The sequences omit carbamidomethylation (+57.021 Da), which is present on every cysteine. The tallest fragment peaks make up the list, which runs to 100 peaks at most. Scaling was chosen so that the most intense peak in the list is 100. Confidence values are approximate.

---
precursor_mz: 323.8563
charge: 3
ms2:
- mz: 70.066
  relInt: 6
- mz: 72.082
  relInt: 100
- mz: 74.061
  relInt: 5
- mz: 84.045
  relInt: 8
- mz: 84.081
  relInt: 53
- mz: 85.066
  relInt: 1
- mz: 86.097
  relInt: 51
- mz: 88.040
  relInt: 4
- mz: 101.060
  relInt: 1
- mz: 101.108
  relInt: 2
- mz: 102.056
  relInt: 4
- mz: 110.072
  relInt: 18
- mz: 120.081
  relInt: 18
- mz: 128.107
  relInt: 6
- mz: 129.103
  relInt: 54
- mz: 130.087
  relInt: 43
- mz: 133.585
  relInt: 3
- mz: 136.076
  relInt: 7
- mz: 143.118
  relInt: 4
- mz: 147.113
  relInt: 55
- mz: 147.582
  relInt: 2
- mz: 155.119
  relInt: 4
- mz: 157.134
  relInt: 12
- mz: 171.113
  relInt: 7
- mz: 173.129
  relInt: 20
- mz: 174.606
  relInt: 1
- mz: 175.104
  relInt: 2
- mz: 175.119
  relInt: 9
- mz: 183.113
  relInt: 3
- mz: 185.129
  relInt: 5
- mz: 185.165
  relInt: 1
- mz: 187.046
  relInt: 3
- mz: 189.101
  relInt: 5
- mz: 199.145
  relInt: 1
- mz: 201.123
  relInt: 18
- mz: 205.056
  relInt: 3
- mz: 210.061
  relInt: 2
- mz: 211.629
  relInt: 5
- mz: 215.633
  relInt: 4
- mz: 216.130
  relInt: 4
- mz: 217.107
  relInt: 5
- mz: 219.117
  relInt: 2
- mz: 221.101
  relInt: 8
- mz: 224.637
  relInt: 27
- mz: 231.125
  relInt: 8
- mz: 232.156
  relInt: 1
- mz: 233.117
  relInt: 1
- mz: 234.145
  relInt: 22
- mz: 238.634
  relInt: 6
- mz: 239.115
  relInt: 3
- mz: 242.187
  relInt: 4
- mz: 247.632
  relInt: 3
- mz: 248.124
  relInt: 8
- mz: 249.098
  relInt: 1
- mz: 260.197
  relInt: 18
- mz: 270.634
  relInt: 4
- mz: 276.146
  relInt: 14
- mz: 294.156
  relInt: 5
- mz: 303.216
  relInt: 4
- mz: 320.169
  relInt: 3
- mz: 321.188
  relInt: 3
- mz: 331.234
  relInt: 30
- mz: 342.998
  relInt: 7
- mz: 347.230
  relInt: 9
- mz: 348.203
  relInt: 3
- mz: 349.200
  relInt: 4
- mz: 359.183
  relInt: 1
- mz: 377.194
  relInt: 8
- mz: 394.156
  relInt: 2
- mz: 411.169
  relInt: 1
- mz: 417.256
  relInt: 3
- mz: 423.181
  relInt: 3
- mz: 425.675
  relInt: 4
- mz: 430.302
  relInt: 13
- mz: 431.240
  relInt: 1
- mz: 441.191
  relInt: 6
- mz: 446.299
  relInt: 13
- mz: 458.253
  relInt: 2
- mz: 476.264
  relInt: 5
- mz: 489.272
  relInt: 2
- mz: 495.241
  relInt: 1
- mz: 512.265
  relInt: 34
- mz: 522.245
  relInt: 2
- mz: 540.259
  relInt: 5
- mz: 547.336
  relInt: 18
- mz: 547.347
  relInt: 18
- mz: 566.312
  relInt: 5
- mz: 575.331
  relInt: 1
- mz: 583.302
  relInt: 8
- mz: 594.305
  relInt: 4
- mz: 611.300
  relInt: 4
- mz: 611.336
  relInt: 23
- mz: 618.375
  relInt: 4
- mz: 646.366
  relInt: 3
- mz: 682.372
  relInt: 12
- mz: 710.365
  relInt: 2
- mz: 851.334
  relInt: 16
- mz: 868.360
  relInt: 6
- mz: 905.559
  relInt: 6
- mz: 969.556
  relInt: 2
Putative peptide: [+27.9949]-KHM[+15.9949]VVALK, probability 0.80; or none of these, probability 0.20
Precursor neutral mass: 968.547 Da
Ions assigned:
y1 147.113
y1++ 74.061
y2 260.197
y3 331.234
y4 430.302
b2 294.156
b2++ 147.582
b3 441.191
b3++ 221.101
b4 540.259
b4++ 270.634
b5++ 320.169
b6 710.365
y1-NH3 130.087
y2-H2O 242.187
b2-H2O 276.146
b3-CH4SO 377.194
b3-H2O 423.181
b4-CH4SO 476.264
b4-H2O 522.245
b5-CH4SO 575.331
b6-CH4SO 646.366
a1 129.103
a4 512.265
a6 682.372
prec 969.556
int(VA-CO) 143.118
int(AL-CO) 157.134
int(VA) 171.113
int(AL) 185.129
int(VV) 199.145
imm. V 72.082
imm. K-NH3 84.081
imm. L/I 86.097
imm. K 101.108
imm. H 110.072

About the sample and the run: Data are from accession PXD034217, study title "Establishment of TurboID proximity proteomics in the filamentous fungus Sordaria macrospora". The analysed material came from Sordaria macrospora. Sample conditions: material: mycelium; medium: Sordaria Westergaard's medium with 50 nM biotin and 40 mg/L arginine; time: 4 days growth; treatment: biotin boost 10 µM, 30 min; extract: biotin affinity purification (Strep-Tactin). The proteins were cleaved with trypsin. Instrument | Q Exactive HF. These are deconvoluted peaks, so an ion of higher charge, the precursor included, can appear at its 1+ m/z.